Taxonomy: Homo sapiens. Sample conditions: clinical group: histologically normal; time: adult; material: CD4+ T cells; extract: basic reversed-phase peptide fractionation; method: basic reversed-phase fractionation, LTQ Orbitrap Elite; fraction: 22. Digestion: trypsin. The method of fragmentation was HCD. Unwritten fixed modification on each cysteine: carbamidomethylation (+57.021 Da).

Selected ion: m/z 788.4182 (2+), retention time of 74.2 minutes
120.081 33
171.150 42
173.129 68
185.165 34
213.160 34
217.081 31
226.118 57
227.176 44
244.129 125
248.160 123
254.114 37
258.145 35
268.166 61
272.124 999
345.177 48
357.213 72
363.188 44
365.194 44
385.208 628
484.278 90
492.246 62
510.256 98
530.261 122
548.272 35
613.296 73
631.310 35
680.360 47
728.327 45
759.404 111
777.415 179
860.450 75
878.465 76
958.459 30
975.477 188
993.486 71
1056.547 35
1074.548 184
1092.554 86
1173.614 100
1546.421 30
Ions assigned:
- 248.160: y_2 +TK
- 363.188: y_3 +D
- 510.256: y_4 +F
- 680.360: y_6 +GL
- 777.415: y_7 +P
- 878.465: y_8 +T
- 993.486: y_9 +D
- 1092.554: y_10 +V
- 272.124: b_2 +[Carbamyl]-DL
- 385.208: b_3 +L
- 484.278: b_4 +V
- 345.177: y_3-H2O
- 492.246: y_4-H2O
- 759.404: y_7-H2O
- 860.450: y_8-H2O
- 975.477: y_9-H2O
- 1074.548: y_10-H2O
- 1173.614: y_11-H2O
- 254.114: b_2-H2O
- 244.129: a_2
- 357.213: a_3
- 185.165: int(LV-CO)
- 213.160: int(LV)
- 217.081: int(DT)
- 227.176: int(LL)
- 268.166: int(PGL)
- 530.261: int(PGLFD)
- 631.310: int(PGLFDT)
- 120.081: immonium F
Candidates: {"[Carbamyl]-DLLVVDTPGLFDTK": 0.99}
Molecular formula: C71H114N16O24
Precursor error: +1.7 ppm
Share of listed intensity explained: 89%
Backbone bonds with an ion: 10 of 13
Source protein: GTPase IMAP family member 7 (GIMAP7, Q8NHV1)
Position in protein: 58-71
Precursor neutral mass: 1574.822 Da
Order taken from the database: D1-L2, G9-L10, T13-K14